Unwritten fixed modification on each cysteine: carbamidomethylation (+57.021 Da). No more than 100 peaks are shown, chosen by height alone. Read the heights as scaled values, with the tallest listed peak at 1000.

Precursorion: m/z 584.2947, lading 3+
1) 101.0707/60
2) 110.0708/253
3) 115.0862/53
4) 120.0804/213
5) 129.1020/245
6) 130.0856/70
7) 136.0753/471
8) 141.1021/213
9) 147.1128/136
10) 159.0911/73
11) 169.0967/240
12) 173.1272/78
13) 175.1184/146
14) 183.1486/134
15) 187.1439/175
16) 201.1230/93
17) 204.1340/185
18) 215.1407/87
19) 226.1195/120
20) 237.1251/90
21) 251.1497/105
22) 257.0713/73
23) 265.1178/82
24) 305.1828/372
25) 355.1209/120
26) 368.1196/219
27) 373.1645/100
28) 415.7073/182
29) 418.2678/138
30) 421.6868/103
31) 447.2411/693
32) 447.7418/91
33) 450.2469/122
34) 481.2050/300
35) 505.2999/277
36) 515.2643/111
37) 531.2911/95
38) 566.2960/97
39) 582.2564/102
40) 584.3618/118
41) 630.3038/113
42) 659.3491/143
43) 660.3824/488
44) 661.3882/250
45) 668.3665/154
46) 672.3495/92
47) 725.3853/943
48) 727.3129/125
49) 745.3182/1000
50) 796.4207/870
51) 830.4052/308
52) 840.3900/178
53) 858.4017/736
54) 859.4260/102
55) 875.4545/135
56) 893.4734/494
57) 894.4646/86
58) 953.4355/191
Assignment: YTLHDDIPAGYSLTGK
ID confidence: very high
Molecular formula: C79H119N19O26; Monoisotopic mass: 1749.8574 Da; Mass error: +2.8 ppm; Protein match: protein disulfide-isomerase (TGME49_238040, S8GGD3); Position in protein: 149-164; Protein's organism: Toxoplasma gondii
Fragment annotation: 147.1128 -> y1 +K, 204.1340 -> y2 +G, 305.1828 -> y3 +T, 418.2678 -> y4 +L, 505.2999 -> y5 +S, 668.3665 -> y6 +Y, 725.3853 -> y7 +G, 796.4207 -> y8 +A, 893.4734 -> y9 +P, 447.2411 -> y9(2+), 265.1178 -> b2 +YT, 515.2643 -> b4 +LH, 745.3182 -> b6 +DD, 373.1645 -> b6(2+), 858.4017 -> b7 +I, 129.1020 -> y1-H2O, 130.0856 -> y1-NH3, 201.1230 -> y4-NH3(2+), 875.4545 -> y9-H2O, 727.3129 -> b6-H2O, 840.3900 -> b7-H2O, 237.1251 -> a2, 830.4052 -> a7, 141.1021 -> PA-CO internal, 169.0967 -> PA internal, 187.1439 -> TL-CO internal, 215.1407 -> TL internal, 226.1195 -> PAG internal, 251.1497 -> LH internal, 368.1196 -> HDD internal, 481.2050 -> LHDD internal, 110.0708 -> H immonium, 136.0753 -> Y immonium, 447.7418 -> y9(2+) isotope

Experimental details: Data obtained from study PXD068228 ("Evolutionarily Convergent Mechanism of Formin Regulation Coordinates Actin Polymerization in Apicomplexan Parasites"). The sample is from Toxoplasma gondii ME49. Proteolytic enzyme: trypsin. Acquisition instrument: Orbitrap Eclipse.